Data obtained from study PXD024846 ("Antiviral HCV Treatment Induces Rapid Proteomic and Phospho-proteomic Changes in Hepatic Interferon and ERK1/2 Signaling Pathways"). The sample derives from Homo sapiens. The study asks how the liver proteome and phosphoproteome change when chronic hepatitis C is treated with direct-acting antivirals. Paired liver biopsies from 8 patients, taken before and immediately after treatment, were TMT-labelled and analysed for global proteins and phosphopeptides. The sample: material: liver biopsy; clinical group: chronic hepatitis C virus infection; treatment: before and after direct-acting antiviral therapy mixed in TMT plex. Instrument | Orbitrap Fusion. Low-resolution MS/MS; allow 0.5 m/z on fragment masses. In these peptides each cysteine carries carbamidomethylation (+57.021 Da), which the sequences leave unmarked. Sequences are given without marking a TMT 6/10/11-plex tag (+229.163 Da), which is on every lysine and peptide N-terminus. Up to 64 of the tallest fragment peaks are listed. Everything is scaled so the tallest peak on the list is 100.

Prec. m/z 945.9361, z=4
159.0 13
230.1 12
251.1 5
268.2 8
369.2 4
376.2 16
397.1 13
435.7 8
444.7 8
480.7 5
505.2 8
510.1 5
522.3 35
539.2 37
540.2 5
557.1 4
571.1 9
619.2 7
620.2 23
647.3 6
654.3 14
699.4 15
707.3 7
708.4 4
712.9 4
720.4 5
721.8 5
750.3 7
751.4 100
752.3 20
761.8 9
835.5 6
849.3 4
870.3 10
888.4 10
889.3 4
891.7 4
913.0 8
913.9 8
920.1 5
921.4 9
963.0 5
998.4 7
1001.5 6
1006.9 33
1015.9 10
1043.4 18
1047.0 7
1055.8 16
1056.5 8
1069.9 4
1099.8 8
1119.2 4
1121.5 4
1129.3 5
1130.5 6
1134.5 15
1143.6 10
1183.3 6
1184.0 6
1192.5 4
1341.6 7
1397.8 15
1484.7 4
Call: CDDSPRT(ph)PSNTPSAEADWSPGLELHPDYK
Match probability: 0.95
Lower-ranked matches: none found
Calculated mass: 3779.7180 Da | Error: -0.7 ppm | Cleavages seen: 17 of 28 | Source protein: Deoxynucleoside triphosphate triphosphohydrolase SAMHD1 (SAMHD1, Q9Y3Z3) | Protein's organism: Homo sapiens | Observed mass: 3779.715 Da | Residues whose order the peaks leave open: C1-D2, P5-R6, T7-N10, P12-E15, P20-L22, Y28-K29
Interpreted peaks:
159.0 → imm W
376.2 → y1 or y4²⁺
444.7 → y5²⁺
480.7 → b6²⁺
505.2 → b2
522.3 → b7-H3PO4²⁺
539.2 → y2
540.2 → y2 13C
571.1 → b7²⁺ or b8-H3PO4²⁺
620.2 → b3
654.3 → y3
699.4 → y10²⁺
707.3 → b4
708.4 → b4 13C
720.4 → b10²⁺
721.8 → b11-H3PO4²⁺
751.4 → y4
752.3 → y4 13C
761.8 → b11-H2O²⁺
849.3 → b14-H3PO4²⁺
870.3 → y5-H2O
888.4 → y5
913.9 → b15-H3PO4²⁺
921.4 → precursor-H3PO4⁴⁺
963.0 → b15²⁺
998.4 → b16²⁺
1001.5 → y6
1006.9 → b17-H3PO4²⁺
1043.4 → b7-H3PO4
1047.0 → b17-H2O²⁺
1055.8 → b17²⁺
1099.8 → b18-H3PO4²⁺
1121.5 → y18²⁺
1130.5 → y7
1143.6 → b19-H3PO4²⁺
1397.8 → y10
1484.7 → y11